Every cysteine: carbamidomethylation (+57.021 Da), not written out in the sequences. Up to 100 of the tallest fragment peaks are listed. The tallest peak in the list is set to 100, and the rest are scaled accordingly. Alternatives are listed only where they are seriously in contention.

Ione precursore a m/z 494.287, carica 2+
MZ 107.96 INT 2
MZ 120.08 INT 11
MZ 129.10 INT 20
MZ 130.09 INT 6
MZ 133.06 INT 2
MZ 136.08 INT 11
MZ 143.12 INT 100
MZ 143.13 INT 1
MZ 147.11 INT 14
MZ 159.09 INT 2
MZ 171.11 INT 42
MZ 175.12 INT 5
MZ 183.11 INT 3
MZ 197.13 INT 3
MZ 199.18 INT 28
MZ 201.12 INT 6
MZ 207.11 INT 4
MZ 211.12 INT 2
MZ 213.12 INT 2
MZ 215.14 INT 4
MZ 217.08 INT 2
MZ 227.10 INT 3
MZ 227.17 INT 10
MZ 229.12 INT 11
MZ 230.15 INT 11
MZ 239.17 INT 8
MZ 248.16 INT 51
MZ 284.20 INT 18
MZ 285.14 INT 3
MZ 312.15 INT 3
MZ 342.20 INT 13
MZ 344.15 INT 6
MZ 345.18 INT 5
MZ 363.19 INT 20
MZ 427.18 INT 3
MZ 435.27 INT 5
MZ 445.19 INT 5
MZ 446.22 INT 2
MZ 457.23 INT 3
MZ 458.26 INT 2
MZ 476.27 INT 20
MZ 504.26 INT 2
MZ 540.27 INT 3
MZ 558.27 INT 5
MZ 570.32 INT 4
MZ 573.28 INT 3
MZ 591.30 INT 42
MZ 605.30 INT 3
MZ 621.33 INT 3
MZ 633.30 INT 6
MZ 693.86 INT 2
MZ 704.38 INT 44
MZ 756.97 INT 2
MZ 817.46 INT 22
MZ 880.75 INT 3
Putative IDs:
* GLLLDIDTK, near certain
Modifications: none
Explained intensity: 81%
Backbone bonds with an ion: 7 of 8
Residues whose order the peaks leave open: G1-L2
Peak annotations: 129.10 y1-H2O | 130.09 y1-NH3 | 143.12 a2 | 147.11 y1 | 171.11 b2 | 199.18 int(LL-CO) | 201.12 int(LD-CO) | 227.17 int(LL) | 229.12 int(LD) | 230.15 y2-H2O | 248.16 y2 | 284.20 b3 | 342.20 int(LLD) | 344.15 int(DID) | 345.18 y3-H2O | 363.19 y3 | 445.19 int(DIDT) | 457.23 int(LDID) | 458.26 y4-H2O | 476.27 y4 | 573.28 y5-H2O | 591.30 y5 | 704.38 y6 | 817.46 y7
Looks chimeric with: ARFEELNADLFR (3+, m/z 494.26): 175.12 y1 | 435.27 y3 | 504.26 b4 | 621.33 y5 | 633.30 b5

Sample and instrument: Species: Salmo salar. Conditions of this sample: material: blood serum. Digestion was done with trypsin. MS instrument: Q Exactive | fragmentation: HCD.